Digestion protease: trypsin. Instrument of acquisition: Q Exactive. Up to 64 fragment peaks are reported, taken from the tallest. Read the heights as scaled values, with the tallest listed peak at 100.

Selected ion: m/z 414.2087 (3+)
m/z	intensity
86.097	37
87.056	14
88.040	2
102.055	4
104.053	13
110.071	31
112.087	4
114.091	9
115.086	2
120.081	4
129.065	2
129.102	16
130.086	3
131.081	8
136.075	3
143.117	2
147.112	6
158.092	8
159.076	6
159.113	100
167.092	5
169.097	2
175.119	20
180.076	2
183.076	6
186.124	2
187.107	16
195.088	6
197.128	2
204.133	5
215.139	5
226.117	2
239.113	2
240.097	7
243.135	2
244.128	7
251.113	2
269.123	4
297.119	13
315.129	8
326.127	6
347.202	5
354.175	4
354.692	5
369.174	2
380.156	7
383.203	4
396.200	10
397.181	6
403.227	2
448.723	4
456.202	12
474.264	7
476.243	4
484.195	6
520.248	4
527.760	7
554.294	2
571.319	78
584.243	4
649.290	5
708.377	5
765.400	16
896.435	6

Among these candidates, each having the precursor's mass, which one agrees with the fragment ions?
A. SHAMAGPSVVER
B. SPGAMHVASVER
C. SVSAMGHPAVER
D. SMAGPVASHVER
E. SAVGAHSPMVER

C, peptide SVSAMGHPAVER. b and y ions with a match: 2 for A, 2 for B, 12 for C, 2 for D and 4 for E.

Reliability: 99%
Peak identities:
102.055	imm(E)
104.053	imm(M)
110.071	imm(H)
112.087	imm(R-NH3)
131.081	int. SA-CO
158.092	y1-NH3
159.076	int. SA
159.113	a2
167.092	int. GH-CO
169.097	b2-H2O
175.119	y1
187.107	b2
195.088	int. GH
326.127	int. MGH
354.692	y6++
383.203	y7++
403.227	y3
448.723	y8++
474.264	y4
527.760	y10++
554.294	y5-NH3
571.319	y5
708.377	y6
765.400	y7
896.435	y8